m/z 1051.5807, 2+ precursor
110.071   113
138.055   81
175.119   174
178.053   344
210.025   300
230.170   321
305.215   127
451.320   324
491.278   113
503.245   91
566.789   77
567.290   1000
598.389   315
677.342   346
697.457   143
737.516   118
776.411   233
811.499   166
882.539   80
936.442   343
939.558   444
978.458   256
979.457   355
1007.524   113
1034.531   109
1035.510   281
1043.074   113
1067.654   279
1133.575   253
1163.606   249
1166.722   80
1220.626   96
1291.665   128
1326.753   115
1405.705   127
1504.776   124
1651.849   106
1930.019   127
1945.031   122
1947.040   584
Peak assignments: y1 = 451.320; y2 = 598.389; y3 = 697.457; y4 = 811.499; y5 = 882.539; y6 = 939.558; b8 = 1163.606; b9 = 1220.626; b10 = 1291.665; b11 = 1405.705; b12 = 1504.776; b13 = 1651.849; prec-NH3^2 = 1043.074; tag ion = 305.215
Peptide: GEGEVC[Carbamidomethyl]VK[TMTpro]GANVFK[TMTpro] [highly likely, 90%]
Elemental formula: C80[13C]14H154N20[15N]4O27S; Monoisotopic mass: 2101.1487 Da; Mass error: -0.9 ppm; Intensity explained: 29%; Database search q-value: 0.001; Organism: Mus musculus; Precursor neutral mass: 2101.147 Da

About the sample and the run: Organisms in this study: Acyrthosiphon pisum and Mus musculus. The study introduces SDC-ACE, an enrichment method for S-palmitoylated peptides based on their co-precipitation with sodium deoxycholate under acidic conditions. It is applied to mouse brain, to six mouse tissues compared by TMTpro labelling, and to brains of diabetic db/db mice versus wild type. Conditions of this sample: material: tissue membrane protein fraction (pooled TMT mix of six tissues); tmt channels: kidney, heart, brain, liver, brown adipose tissue, white adipose tissue (2 replicates each), tissue mixture; extract: SDC-ACE enriched de-palmitoylated peptides; method: TMTpro labelling, high pH RP fractionation, Orbitrap Exploris 480, HCD; fraction: high pH fraction 05. Digestion of the proteins employed trypsin. Precursor fragmentation: HCD.